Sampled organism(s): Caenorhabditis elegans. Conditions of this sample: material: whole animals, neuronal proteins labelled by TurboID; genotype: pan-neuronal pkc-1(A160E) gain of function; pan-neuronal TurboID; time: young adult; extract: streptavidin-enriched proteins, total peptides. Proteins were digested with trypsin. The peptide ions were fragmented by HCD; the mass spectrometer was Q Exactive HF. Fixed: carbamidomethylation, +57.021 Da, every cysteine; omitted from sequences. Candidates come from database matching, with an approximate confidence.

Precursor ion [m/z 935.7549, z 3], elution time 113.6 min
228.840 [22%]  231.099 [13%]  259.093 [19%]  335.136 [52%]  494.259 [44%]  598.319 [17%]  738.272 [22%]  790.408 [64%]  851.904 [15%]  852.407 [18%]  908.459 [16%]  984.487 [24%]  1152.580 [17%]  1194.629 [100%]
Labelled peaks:
  494.26 y4
  790.41 y7
  984.49 y9
  1194.63 y11
  851.90 y16++
  908.46 y17++
  259.09 b2
  738.27 b6-H2O
  231.10 a2
  335.14 YGN internal
  852.41 y16++ isotope
Assignment: EEYGNYFSIGCAGYPLGHPQAPSYK - highly likely
Mods: only the fixed ones
Chemical formula: C128H177N31O39S
Matched intensity: 87%
Bonds covered: 7 of 24
Species: Caenorhabditis elegans
Observed mass: 2804.243 Da